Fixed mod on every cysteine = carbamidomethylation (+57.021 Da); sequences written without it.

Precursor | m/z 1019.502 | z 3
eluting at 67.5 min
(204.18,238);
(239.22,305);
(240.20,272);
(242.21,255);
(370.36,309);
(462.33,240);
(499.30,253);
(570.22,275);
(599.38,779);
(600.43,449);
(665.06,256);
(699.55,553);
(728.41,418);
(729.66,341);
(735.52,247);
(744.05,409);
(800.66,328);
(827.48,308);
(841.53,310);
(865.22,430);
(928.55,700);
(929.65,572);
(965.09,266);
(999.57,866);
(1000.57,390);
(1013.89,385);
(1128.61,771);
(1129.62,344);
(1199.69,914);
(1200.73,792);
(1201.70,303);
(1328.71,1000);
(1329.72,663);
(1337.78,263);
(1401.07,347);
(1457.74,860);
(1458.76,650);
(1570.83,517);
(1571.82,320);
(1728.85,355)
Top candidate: KQLEAEKMELQSALEEAEASLEHEEGK, almost certain, 99%
Matched intensity: 83% | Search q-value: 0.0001 | Protein match: Myosin-7 (MYH7, P12883) | Organism: Homo sapiens | Measured neutral mass: 3055.484 Da | Stretches of unproven order: K1-Q2, M8-Q11, S12-A13, G26-K27
Annotated peaks:
204.18	y2
239.22	b2-H2O
370.36	b3
462.33	y4
499.30	b4
570.22	b5
599.38	y5
665.06	b11++ or y12++
699.55	b6
728.41	y6
729.66	y13++
744.05	b13++
800.66	b14++
827.48	b7
841.53	y7
865.22	b15++ or y16++
928.55	y8
965.09	b17++
999.57	y9
1000.57	y9 iso1
1013.89	p-H2O+++
1128.61	y10
1129.62	y10 iso1
1199.69	y11
1328.71	y12
1329.72	y12 iso1
1401.07	y25++
1457.74	y13
1458.76	y13 iso1
1570.83	y14
1571.82	y14 iso1
1728.85	y16

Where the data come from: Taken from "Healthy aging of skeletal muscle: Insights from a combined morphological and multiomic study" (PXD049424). Taxonomy: Homo sapiens. Cryosections lysed in SDS buffer with sonication, reduced (TCEP), alkylated (IAA), S-Trap trypsin digestion; nano-LC C18 120 min gradient, DIA acquisition on Orbitrap with iRT standards; MaxQuant library-based LFQ. Proteins were cut into peptides with trypsin. The measurements used Orbitrap Fusion Lumos as the mass spectrometer and HCD for fragmentation. Fragment m/z values are accurate only to about 0.5.